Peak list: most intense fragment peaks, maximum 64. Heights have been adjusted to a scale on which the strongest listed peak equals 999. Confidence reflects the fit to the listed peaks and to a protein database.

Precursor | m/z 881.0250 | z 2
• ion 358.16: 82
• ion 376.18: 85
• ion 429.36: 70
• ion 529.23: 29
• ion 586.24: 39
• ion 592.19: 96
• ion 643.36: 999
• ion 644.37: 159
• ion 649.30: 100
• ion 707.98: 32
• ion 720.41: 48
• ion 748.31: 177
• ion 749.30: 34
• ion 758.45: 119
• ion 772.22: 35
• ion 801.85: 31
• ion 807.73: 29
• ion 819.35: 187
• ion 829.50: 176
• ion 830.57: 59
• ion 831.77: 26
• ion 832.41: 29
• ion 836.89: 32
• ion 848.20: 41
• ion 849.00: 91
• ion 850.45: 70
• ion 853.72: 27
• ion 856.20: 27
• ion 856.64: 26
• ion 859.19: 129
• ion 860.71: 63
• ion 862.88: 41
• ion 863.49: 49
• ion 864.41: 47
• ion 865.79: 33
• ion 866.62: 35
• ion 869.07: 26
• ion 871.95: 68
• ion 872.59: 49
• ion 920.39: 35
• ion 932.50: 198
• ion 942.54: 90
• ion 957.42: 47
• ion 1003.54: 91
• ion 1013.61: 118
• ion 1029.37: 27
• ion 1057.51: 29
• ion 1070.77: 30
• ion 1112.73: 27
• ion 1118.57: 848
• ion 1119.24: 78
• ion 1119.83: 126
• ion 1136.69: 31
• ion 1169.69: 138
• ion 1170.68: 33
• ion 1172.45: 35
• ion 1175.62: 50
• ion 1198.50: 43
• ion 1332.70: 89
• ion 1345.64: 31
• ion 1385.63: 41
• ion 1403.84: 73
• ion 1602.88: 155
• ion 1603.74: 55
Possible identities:
#1 (tmt)-QAYGVAIADGPLK(tmt) (0.99)
PTMs: a TMT 6/10/11-plex tag on the N-terminus and a TMT 6/10/11-plex tag on K13; Elemental formula: C75[13C]8H135N17[15N]2O22; Theoretical neutral mass: 1760.0238 Da; Precursor mass error: +6.6 ppm; Explained intensity: 71%; Cleavages seen: 11 of 12; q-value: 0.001; Taxon: Escherichia coli; Peptide ends: one end was not made by the enzyme; Residues the ladder does not order: P11-L12
What each peak is: 376.18 is y1 | 586.24 is y3 | 643.36 is y4 | 758.45 is y5 | 829.50 is y6 | 942.54 is y7 | 1013.61 is y8 | 1112.73 is y9 | 1169.69 is y10 | 1332.70 is y11 | 1403.84 is y12 | 358.16 is b1 | 429.36 is b2 | 592.19 is b3 | 649.30 is b4 | 748.31 is b5 | 819.35 is b6 | 932.50 is b7 | 1003.54 is b8 | 1118.57 is b9 | 1175.62 is b10 | 1385.63 is b12 | 720.41 is a5 | 871.95 is parent-H2O^2 | 644.37 is y4 13C | 749.30 is b5 13C | 830.57 is y6 13C | 1170.68 is y10 13C

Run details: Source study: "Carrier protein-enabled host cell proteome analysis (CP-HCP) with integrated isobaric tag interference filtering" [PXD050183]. The sample derives from Escherichia coli. Recorded for this sample: strain: DH5-alpha; material: cell lysate digest; medium: LB broth. Protein digestion was performed with trypsin. Instrument and fragmentation method: Orbitrap Fusion, CID. Fragments were measured at unit resolution, so match them within 0.5 m/z.